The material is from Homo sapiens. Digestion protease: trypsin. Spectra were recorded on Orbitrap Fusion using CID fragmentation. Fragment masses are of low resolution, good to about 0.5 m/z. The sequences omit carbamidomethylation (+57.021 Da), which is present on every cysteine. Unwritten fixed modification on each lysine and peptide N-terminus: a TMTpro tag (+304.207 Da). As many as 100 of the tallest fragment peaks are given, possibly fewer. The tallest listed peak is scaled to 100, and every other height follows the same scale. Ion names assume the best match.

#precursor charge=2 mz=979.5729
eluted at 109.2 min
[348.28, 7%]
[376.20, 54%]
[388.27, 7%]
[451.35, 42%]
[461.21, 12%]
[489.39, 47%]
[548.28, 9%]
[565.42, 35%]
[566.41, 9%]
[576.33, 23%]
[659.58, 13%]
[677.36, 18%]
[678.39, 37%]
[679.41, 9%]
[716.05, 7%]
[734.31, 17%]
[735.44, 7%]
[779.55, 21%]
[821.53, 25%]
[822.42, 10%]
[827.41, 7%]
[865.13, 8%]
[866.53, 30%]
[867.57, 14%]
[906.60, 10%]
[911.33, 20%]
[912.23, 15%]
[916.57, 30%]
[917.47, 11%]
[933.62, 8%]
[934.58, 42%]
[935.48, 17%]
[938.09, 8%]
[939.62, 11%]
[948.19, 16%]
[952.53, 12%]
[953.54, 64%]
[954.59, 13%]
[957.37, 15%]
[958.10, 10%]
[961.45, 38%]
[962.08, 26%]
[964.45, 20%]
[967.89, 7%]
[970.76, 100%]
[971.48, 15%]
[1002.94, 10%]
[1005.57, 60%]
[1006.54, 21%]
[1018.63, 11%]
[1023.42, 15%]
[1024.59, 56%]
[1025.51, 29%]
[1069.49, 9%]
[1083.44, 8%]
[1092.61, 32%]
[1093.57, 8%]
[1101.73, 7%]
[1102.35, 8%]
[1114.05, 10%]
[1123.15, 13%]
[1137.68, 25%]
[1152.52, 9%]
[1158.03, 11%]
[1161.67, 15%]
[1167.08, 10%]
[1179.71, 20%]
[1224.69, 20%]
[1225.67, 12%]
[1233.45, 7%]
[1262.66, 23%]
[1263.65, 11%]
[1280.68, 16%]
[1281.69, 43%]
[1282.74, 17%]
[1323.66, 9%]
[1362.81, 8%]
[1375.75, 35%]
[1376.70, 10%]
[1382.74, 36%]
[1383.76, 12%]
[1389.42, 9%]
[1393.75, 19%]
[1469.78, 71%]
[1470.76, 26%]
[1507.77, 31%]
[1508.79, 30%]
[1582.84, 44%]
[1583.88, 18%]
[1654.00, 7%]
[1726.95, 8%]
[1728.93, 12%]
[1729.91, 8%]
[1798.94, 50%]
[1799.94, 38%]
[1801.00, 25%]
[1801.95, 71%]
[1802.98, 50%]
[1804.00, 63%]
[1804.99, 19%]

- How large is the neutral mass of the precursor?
  Computed: 1957.131 Da. Method: (m/z − 1.00728) × 2.

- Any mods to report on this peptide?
  No, none.

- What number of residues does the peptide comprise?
  14 amino acid residues.

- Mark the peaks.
  451.35  y(1)
565.42  y(2)
678.39  y(3)
779.55  y(4)
866.53  y(5)
953.54  y(6)
1024.59  y(7)
1137.68  y(8)
1224.69  y(9)
1281.69  y(10)
1382.74  y(11)
1469.78  y(12)
1582.84  y(13)
376.20  b(1)
489.39  b(2)
576.33  b(3)
677.36  b(4)
734.31  b(5)
821.53  b(6)
934.58  b(7)
1005.57  b(8)
1092.61  b(9)
1179.71  b(10)
1280.68  b(11)
1393.75  b(12)
1507.77  b(13)
916.57  b(7)-H2O
1161.67  b(10)-H2O
1262.66  b(11)-H2O
1375.75  b(12)-H2O
348.28  a(1)
548.28  a(3) or y(2)-NH3
970.76  p-H2O(2+)
566.41  y(2) iso1
679.41  y(3) iso1
822.42  b(6) iso1
867.57  y(5) iso1
917.47  b(7)-H2O iso1
954.59  y(6) iso1
1025.51  y(7) iso1
1093.57  b(9) iso1
1225.67  y(9) iso1
1263.65  b(11)-H2O iso1
1282.74  y(10) iso1
1376.70  b(12)-H2O iso1
1383.76  y(11) iso1
1470.76  y(12) iso1
1508.79  b(13) iso1
1583.88  y(13) iso1

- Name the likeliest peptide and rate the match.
  AISTGSLASSTLNK (0.99)

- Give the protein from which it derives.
  Tyrosine-protein phosphatase non-receptor type 13 (PTPN13, Q12923), residues 906 to 919.

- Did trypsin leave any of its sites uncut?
  Zero missed sites.